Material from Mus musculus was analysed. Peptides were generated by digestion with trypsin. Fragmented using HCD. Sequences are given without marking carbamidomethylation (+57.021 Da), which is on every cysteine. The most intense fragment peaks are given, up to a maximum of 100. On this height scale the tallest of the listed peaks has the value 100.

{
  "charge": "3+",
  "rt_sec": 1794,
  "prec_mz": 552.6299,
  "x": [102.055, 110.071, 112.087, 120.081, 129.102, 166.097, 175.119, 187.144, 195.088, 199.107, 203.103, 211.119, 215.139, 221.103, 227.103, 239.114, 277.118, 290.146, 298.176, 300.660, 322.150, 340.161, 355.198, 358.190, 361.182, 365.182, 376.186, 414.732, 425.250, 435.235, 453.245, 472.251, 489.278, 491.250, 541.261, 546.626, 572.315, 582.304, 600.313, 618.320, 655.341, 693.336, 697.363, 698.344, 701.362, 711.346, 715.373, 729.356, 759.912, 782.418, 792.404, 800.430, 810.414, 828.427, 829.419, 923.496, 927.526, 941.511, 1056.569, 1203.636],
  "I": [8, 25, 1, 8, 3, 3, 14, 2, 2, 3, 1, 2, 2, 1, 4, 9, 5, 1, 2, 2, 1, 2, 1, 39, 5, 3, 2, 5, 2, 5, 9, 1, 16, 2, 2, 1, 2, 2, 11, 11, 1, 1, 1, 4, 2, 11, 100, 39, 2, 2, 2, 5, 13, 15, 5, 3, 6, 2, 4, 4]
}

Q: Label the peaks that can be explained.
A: {"175.119": "y1", "290.146": "y2", "361.182": "y3", "489.278": "y4", "618.320": "y5", "715.373": "y6", "358.190": "y6²⁺", "414.732": "y7²⁺", "927.526": "y8", "1056.569": "y9", "1203.636": "y10", "759.912": "y13²⁺", "239.114": "b2", "340.161": "b3", "453.245": "b4", "600.313": "b5", "300.660": "b5²⁺", "729.356": "b6", "365.182": "b6²⁺", "828.427": "b7", "941.511": "b8", "472.251": "y4-NH3", "697.363": "y6-H2O", "698.344": "y6-NH3", "221.103": "b2-H2O", "322.150": "b3-H2O", "435.235": "b4-H2O", "582.304": "b5-H2O", "711.346": "b6-H2O", "810.414": "b7-H2O", "923.496": "b8-H2O", "211.119": "a2", "425.250": "a4", "572.315": "a5", "701.362": "a6", "800.430": "a7", "546.626": "precursor-H2O³⁺", "187.144": "int TI-CO", "199.107": "int PE-CO", "203.103": "int TT", "215.139": "int TI", "227.103": "int PE", "277.118": "int FE", "355.198": "int PEK", "376.186": "int FEV", "491.250": "int TIFE", "541.261": "int PEKAD", "102.055": "imm. E", "110.071": "imm. H", "112.087": "imm. R-NH3", "120.081": "imm. F"}

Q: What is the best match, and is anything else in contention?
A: HTTIFEVLPEKADR
Reliability: 99%

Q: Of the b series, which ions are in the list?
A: b2, b3, b4, b5, b6, b7 and b8.